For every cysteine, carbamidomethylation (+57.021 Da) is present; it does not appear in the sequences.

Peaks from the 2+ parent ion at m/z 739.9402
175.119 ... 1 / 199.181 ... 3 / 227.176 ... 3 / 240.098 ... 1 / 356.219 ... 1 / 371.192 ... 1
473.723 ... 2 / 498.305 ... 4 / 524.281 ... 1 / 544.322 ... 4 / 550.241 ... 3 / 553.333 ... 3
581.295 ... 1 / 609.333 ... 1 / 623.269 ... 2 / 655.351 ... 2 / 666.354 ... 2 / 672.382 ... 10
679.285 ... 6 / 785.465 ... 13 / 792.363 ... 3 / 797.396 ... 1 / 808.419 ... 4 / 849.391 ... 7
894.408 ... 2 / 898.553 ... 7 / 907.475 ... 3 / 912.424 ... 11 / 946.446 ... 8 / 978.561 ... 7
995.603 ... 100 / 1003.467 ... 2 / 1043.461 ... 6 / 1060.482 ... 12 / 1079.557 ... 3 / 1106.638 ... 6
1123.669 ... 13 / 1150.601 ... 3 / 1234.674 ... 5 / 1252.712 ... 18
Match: LLEQPLLQQQLR
Match probability: 0.99
Modifications: none | Elemental formula: C66H115N19O19 | Calculated mass: 1477.8617 Da | Intensity explained: 65% | Cleavages seen: 8 of 11 | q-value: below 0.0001 | Protein match: BOS complex subunit NCLN (TGRH88_075460, A0A7J6K2N3) | Position in protein: 154-165 | Taxon: Toxoplasma gondii
Fragment matches: y8 = 995.603; y10 = 1252.712; y9 = 1123.669; y6 = 785.465; y5 = 672.382; y7 = 898.553; y9-NH3 = 1106.638; y8^2+ = 498.305; y4 = 544.322; b2 = 227.176; a2 = 199.181; y5-NH3 = 655.351; b3 = 356.219; internal LEQ = 371.192; y1 = 175.119

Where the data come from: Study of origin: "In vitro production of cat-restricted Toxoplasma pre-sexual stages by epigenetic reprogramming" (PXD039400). The study's record names Homo sapiens and Toxoplasma gondii RH. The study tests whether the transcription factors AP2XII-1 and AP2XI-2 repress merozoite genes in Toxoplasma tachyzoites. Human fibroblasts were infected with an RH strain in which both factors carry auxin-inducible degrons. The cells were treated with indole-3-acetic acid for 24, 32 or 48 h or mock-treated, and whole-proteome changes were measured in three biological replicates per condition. The sample: strain: RH AP2XII-1 mAID / AP2XI-2 mAID; material: infected human foreskin fibroblast cells; genotype: AP2XII-1 and AP2XI-2 conditional double knockdown (auxin-inducible degron); treatment: indole-3-acetic acid (AP2 depletion); time: 48 h; medium: DMEM with 10% fetal bovine serum. Digestion of the proteins employed trypsin. For these measurements the instrument was Q Exactive HF.